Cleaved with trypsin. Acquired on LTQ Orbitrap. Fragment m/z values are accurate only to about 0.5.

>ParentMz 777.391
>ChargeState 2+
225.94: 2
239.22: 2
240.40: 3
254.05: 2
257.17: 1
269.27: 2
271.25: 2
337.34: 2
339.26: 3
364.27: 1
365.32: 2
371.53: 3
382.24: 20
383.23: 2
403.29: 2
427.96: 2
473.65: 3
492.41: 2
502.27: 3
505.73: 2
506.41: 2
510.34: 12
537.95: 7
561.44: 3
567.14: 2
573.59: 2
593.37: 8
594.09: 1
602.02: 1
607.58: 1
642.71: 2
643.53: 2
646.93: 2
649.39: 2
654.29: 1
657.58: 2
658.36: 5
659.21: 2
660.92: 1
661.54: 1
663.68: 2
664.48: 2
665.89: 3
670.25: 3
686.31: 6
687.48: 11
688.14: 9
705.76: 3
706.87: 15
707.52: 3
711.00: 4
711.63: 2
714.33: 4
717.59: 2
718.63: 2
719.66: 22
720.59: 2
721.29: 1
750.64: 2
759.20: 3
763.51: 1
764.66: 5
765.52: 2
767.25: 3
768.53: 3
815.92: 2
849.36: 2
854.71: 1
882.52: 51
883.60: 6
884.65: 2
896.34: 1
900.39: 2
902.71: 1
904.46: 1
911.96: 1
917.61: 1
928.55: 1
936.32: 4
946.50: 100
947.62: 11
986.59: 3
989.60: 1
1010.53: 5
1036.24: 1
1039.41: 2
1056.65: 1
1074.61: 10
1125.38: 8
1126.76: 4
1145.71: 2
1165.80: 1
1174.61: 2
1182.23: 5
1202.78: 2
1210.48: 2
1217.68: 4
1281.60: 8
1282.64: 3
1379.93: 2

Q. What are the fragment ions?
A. 502.27 -> y4, 946.50 -> y8, 1074.61 -> y9, 537.95 -> y9²⁺, 658.36 -> y11²⁺, 254.05 -> b3-H3PO4, 382.24 -> b4-H3PO4, 510.34 -> b5-H3PO4, 687.48 -> b6-H2O, 688.14 -> b6-NH3, 1281.60 -> b12-H3PO4, 768.53 -> precursor-H2O²⁺, 383.23 -> b4-H3PO4 isotope, 947.62 -> y8 isotope, 1282.64 -> b12-H3PO4 isotope

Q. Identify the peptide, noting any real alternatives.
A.
* AS(+79.97)IQKPVTM(+15.99)VLDR, probability 99%

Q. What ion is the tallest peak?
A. Peak m/z 946.50 -> y8: the last 8 residues (PVTMVLDR), charge 1+.

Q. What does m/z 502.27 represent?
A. m/z 502.27 corresponds to y4, i.e. the last 4 residues (VLDR), charge 1+.